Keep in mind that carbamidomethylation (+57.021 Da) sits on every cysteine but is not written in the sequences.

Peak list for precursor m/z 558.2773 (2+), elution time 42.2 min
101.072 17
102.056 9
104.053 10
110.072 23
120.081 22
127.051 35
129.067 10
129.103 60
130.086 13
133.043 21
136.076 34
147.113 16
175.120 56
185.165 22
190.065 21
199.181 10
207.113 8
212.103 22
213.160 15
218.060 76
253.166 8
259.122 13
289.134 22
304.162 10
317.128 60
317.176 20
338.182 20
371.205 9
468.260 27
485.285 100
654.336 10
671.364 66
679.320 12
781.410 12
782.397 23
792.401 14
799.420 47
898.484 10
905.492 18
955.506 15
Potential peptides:
  CGVQWPNVR - 99%
Residues the ladder does not order: P6-V8
Fragment assignments:
101.072 17 immonium Q
102.056 9 ?
104.053 10 ?
110.072 23 ?
120.081 22 ?
127.051 35 ?
129.067 10 ?
129.103 60 ?
130.086 13 ?
133.043 21 a1
136.076 34 ?
147.113 16 ?
175.120 56 y1
185.165 22 ?
190.065 21 a2
199.181 10 ?
207.113 8 ?
212.103 22 internal PN
213.160 15 ?
218.060 76 b2
253.166 8 ?
259.122 13 ?
289.134 22 a3
304.162 10 ?
317.128 60 b3
317.176 20 ?
338.182 20 ?
371.205 9 y3-NH3
468.260 27 y4-NH3
485.285 100 y4
654.336 10 y5-NH3
671.364 66 y5
679.320 12 ?
781.410 12 ?
782.397 23 y6-NH3
792.401 14 ?
799.420 47 y6
898.484 10 y7
905.492 18 ?
955.506 15 y8

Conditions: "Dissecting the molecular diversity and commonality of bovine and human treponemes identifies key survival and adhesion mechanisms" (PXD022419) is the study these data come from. Recorded for this sample: material: cell pellet. The digestion used trypsin. The peptides were measured on Q Exactive.